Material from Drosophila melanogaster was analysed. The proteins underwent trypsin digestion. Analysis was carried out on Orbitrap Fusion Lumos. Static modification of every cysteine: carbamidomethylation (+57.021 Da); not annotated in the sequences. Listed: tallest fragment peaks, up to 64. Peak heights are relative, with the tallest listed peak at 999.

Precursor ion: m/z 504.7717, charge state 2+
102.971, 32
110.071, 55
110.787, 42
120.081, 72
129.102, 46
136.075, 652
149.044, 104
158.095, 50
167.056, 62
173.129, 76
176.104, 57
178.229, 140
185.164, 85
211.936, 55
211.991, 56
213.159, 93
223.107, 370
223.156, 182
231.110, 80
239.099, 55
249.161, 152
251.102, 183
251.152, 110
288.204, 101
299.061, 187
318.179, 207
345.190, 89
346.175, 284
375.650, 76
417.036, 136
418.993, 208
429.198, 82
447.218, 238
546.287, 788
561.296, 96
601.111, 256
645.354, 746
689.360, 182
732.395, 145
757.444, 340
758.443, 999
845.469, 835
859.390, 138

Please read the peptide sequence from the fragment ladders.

The precursor at m/z 504.7717 with charge 2+ has a neutral mass of 1007.529 Da.

From the C-terminus, the y series, with water plus one proton (19.018) as its origin:
y(n) 318.179: +299.161 = tentatively L/I + W, order unknown
y(n) 447.218: +129.039 = E
y(n) 546.287: +99.069 = V
y(n) 645.354: +99.067 = V
y(n) 758.443: +113.089 = L/I
y(n) 845.469: +87.026 = S
End of the y ladder to MH+: 163.07 = Y

Result: YSLVVE(299.161 Da), incomplete where a mass is shown. L stands for leucine or isoleucine, which have the same mass.

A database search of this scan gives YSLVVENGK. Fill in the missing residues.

- NGK: calculated 299.159, observed 299.161
Calculated mass 1007.529 Da; observed 1007.529 Da.

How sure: 0.99
Marked peaks: 758.443 [y7]; 845.469 [y8]; 546.287 [y5]; 645.354 [y6]; 136.075 [immonium Y]; 223.107 [a2]; 346.175 [b3-H2O]; 447.218 [y4]; 318.179 [y3]; 251.102 [b2]; 213.159 [int. LV]; 185.164 [int. LV-CO]; 129.102 [y1-H2O]